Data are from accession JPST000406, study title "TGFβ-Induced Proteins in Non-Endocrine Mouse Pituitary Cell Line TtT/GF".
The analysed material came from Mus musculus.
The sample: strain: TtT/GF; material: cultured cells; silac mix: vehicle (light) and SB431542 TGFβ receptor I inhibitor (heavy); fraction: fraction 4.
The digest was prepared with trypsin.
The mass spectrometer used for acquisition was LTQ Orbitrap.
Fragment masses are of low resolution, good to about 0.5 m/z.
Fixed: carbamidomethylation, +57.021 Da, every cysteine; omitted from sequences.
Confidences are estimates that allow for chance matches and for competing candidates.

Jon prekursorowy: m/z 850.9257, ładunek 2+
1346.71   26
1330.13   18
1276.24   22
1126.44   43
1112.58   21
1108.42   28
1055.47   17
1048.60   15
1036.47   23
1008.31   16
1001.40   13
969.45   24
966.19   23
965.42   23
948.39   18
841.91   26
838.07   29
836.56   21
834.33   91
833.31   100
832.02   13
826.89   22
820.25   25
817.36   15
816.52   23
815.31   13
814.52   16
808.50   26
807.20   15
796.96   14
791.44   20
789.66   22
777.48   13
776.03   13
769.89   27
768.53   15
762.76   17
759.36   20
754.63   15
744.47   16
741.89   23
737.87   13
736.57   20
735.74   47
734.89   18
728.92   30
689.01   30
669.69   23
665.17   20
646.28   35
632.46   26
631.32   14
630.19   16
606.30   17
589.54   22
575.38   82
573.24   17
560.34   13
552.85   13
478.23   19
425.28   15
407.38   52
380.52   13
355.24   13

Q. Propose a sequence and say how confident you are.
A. LLQFYAETCPAPER[+6.0201]
P(correct): 99%
Alternatives: nothing close

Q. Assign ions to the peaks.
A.
407.38 → y3
478.23 → y4
575.38 → y5
836.56 → y7
965.42 → y8
1036.47 → y9
1346.71 → y11
737.87 → y12++
355.24 → b3
1126.44 → b9
728.92 → y12-H2O++
948.39 → y8-NH3 or b8-H2O
841.91 → parent-H2O++

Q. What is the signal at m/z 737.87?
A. At m/z 737.87: y12++, corresponding to the last 12 residues (QFYAETCPAPER), charge 2+.

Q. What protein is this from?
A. Unconventional myosin-Ic (Myo1c, Q9WTI7), residues 153 to 166.

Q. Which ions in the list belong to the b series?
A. b3 and b9.

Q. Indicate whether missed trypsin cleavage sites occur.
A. No missed sites.